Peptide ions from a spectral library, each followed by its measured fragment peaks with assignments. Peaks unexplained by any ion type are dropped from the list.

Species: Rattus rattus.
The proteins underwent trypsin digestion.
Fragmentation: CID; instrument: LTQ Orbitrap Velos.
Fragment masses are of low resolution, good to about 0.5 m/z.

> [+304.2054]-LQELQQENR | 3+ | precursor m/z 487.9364
175.09 <30> "y1"
273.78 <87> "y4++"
289.26 <119> "y2"
338.11 <281> "y5++ or b3++"
394.64 <443> "b4++ or y6++"
401.20 <28> "y3-NH3"
418.32 <720> "b1 or y3"
458.93 <205> "y7++ or b5++"
522.91 <269> "y8++ or b6++"
546.27 <787> "y4"
547.25 <147> "y4 13C"
587.50 <118> "b7++"
656.36 <55> "y5-H2O"
657.36 <171> "y5-NH3 or b3-H2O"
674.36 <620> "y5"
675.40 <999> "b3"
676.41 <202> "b3 13C"
787.43 <58> "y6"
788.50 <147> "b4"
789.54 <41> "b4 13C"
916.53 <85> "b5 or y7"
How sure: 0.99

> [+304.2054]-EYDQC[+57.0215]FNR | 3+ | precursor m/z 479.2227
175.15 <76> "y1"
272.13 <53> "y2-NH3"
289.27 <302> "y2"
298.83 <137> "y4++"
356.79 <124> "b3++"
362.83 <217> "y5++"
419.34 <166> "y3-NH3"
420.50 <492> "y6++"
434.30 <999> "b1"
435.30 <126> "b1 13C"
436.29 <879> "y3"
437.38 <205> "y3 13C"
491.79 <169> "b5-H2O++"
500.82 <699> "b5++"
579.36 <158> "b2-H2O"
580.36 <48> "b2-H2O 13C"
596.28 <818> "y4"
694.35 <51> "b3-H2O"
712.40 <316> "b3"
713.49 <83> "b3 13C"
724.39 <159> "y5"
725.36 <55> "y5 13C"
839.54 <66> "y6"
840.41 <169> "b4"
1000.57 <48> "b5"
How sure: 0.99

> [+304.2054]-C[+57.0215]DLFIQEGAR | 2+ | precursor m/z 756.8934
303.30 <126> "y3"
465.34 <133> "b1"
543.33 <71> "y5-NH3"
560.40 <151> "y5"
561.58 <62> "y5 13C"
580.36 <796> "b2"
581.33 <127> "b2 13C"
673.44 <240> "y6"
674.52 <84> "y6 13C"
693.48 <234> "b3"
812.48 <60> "a4"
820.59 <293> "y7"
821.58 <159> "y7 13C"
840.54 <247> "b4"
841.56 <98> "b4 13C"
933.62 <999> "y8"
934.63 <463> "y8 13C"
953.63 <165> "b5"
954.66 <80> "b5 13C"
1048.66 <275> "y9"
1049.67 <188> "y9 13C"
1081.68 <123> "b6"
How sure: 0.99

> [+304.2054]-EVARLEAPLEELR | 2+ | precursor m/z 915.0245
288.26 <366> "y2"
417.32 <188> "y3"
434.28 <314> "b1"
533.32 <178> "b2"
604.43 <124> "b3"
689.56 <126> "y12-H2O++"
698.68 <339> "y12++"
707.10 <198> "b10++"
743.50 <84> "b4-NH3"
756.57 <231> "y6"
757.49 <89> "y6 13C"
760.63 <178> "b4"
771.48 <260> "b11++"
809.56 <92> "y7-H2O"
827.61 <999> "y7"
828.57 <330> "y7 13C"
873.62 <112> "b5"
938.50 <125> "y8-H2O"
956.57 <181> "y8"
957.66 <80> "y8 13C"
985.70 <81> "b6-NH3"
1002.67 <926> "b6"
1003.67 <286> "b6 13C"
1069.62 <345> "y9"
1070.71 <183> "y9 13C"
1073.69 <311> "b7"
1255.80 <89> "a9"
1283.72 <84> "b9"
1378.81 <86> "y12-NH3"
1395.76 <87> "y12"
1412.81 <387> "b10"
1413.78 <208> "b10 13C"
1541.83 <646> "b11"
1542.81 <404> "b11 13C"
1626.86 <79> "a12"
1654.86 <190> "b12"
1655.90 <128> "b12 13C"
How sure: 0.99

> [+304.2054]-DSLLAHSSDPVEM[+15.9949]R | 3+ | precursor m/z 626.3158
322.36 <109> "y2"
420.35 <303> "b1"
451.43 <55> "y3"
471.43 <307> "b6++"
507.26 <76> "b2"
514.91 <323> "b7++"
528.42 <101> "y9-H2O++"
537.38 <154> "y9++"
549.45 <101> "b8-H2O++"
558.44 <77> "b8++"
572.97 <50> "y10++"
592.42 <70> "a3"
602.38 <101> "b3-H2O"
615.93 <51> "b9++"
647.39 <939> "y5"
648.40 <278> "y5 13C"
714.10 <90> "b11++"
729.64 <72> "y13++"
733.54 <440> "b4"
734.55 <89> "b4 13C"
769.69 <82> "b12-H2O++"
778.39 <198> "b12++"
804.60 <999> "b5"
805.57 <234> "b5 13C"
849.43 <208> "y7"
850.56 <72> "y7 13C"
936.48 <271> "y8"
937.43 <83> "y8 13C"
1073.57 <60> "y9"
How sure: 0.99